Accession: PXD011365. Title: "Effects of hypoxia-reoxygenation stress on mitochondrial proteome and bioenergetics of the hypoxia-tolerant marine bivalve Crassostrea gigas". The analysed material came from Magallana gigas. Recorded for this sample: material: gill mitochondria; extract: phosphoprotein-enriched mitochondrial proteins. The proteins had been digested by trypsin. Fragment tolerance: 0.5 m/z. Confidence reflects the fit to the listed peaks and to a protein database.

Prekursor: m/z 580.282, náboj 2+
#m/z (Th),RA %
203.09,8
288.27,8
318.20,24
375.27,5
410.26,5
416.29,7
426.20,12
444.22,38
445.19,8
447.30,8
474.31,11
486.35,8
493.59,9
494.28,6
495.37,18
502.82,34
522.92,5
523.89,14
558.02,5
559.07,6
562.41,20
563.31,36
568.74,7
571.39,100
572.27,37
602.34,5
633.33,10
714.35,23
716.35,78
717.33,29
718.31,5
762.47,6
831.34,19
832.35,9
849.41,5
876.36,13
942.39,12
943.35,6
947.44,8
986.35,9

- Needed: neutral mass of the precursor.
  1158.549 Da, which is the difference m/z − 1.00728 multiplied by 2.

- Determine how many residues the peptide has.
  Peptide length = 11 residues.

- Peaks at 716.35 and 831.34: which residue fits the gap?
  That is a gap of 114.99, so it matches aspartate (D) (residue mass 115.03).

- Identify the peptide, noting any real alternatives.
  - LGGTDPEDSLR - confident

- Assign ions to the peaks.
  [(288.27, "y2"), (375.27, "y3"), (716.35, "y6"), (831.34, "y7"), (495.37, "y9²⁺"), (523.89, "y10²⁺"), (444.22, "b5"), (602.34, "y5-NH3"), (486.35, "y9-H2O²⁺"), (426.20, "b5-H2O"), (571.39, "p-H2O²⁺"), (445.19, "b5+i"), (717.33, "y6+i"), (832.35, "y7+i")]

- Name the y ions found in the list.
  y2, y3, y6, y7, y9 and y10.

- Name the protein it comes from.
  EF-hand domain-containing protein (A0A8W8IKH9), residues 89 to 99 (not unique: other genes encoding it, 2).